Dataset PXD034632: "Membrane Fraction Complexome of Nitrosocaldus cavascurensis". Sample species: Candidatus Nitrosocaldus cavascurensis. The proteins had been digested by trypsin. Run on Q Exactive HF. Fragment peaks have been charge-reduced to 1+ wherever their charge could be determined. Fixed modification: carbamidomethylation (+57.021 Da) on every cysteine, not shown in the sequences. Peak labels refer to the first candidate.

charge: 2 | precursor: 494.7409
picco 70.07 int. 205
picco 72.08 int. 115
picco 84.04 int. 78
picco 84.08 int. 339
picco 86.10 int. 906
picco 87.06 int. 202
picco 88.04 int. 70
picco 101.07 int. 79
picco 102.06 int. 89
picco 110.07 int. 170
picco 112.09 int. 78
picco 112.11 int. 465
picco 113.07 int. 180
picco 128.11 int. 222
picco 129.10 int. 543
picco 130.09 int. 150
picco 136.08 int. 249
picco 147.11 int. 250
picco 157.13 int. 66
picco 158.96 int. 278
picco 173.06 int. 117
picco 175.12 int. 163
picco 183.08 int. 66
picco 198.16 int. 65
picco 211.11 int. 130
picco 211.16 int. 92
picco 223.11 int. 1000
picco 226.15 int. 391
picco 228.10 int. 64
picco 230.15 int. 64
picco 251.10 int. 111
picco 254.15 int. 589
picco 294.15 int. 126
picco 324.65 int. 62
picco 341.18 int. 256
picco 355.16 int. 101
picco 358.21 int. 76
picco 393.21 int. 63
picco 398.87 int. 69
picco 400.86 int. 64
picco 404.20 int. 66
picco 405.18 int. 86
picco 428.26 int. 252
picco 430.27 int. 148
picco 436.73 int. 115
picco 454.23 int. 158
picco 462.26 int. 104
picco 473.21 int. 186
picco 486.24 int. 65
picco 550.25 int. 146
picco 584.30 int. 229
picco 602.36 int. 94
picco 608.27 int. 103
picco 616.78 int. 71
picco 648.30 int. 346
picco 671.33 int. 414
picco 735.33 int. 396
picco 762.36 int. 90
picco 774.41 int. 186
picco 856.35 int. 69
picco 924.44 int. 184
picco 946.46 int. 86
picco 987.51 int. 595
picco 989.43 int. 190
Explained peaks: y1 (147.11) | y2 (294.15) | y5 (648.30) | y5++ (324.65) | y6 (735.33) | b2 (254.15) | b3 (341.18) | y1-H2O (129.10) | y1-NH3 (130.09) | y2-CH4SO (230.15) | y3-CH4SO (358.21) | y3-H2O (404.20) | y3-NH3 (405.18) | y5-CH4SO (584.30) | y6-CH4SO (671.33) | b5-NH3 (550.25) | a1 (112.11) | a2 (226.15) | int. PEQ (355.16) | P immonium (70.07) | E-H2O immonium (84.04) | K-NH3 immonium (84.08) | L/I immonium (86.10) | N immonium (87.06) | Q immonium (101.07) | E immonium (102.06)
Proposed peptide: [+26.0157]-INSPEQM[+15.9949]K (0.85)
PTMs: an acetaldehyde adduct on the N-terminus and oxidation on M7 | Intensity explained: 52% | Backbone bonds with an ion: 4 of 7 | Order not shown by the fragments: I1-N2, P4-Q6